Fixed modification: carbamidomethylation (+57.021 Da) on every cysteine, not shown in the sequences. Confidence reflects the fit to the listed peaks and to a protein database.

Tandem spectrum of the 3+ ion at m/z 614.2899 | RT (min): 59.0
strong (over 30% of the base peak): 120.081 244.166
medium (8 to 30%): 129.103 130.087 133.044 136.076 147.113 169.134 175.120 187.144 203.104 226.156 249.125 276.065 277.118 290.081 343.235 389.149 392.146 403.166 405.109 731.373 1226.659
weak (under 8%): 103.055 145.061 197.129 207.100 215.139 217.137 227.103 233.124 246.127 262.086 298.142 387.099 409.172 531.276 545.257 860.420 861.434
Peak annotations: y1 +K at 147.113; y2 +P at 244.166; y3 +V at 343.235; y6 +DCI at 731.373; y7 +E at 860.420; b2 +GS at 145.061; y1-H2O at 129.103; y1-NH3 at 130.087; y2-H2O at 226.156; int VP-CO at 169.134; int VP at 197.129; int FE-CO at 249.125; int TC at 262.086; int DC at 276.065; int FE at 277.118; int CE at 290.081; int EDC-H2O at 387.099; int DCI at 389.149; int FED at 392.146; int CEL at 403.166; int EDC at 405.109; imm. F at 120.081; imm. C(cam) at 133.044
Proposed peptide: GSSTCELVFEDCIVPK
Reliability: 90%
Elemental formula: C78H125N19O28S2
Theoretical neutral mass: 1839.8383 Da
Error: +5.2 ppm
Cleavages seen: 6 of 15
Precursor neutral mass: 1839.848 Da

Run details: Experimental condition: organism: Treponema sp. T19; material: cell pellet. Peptides were generated by digestion with trypsin. Spectra were acquired on Q Exactive.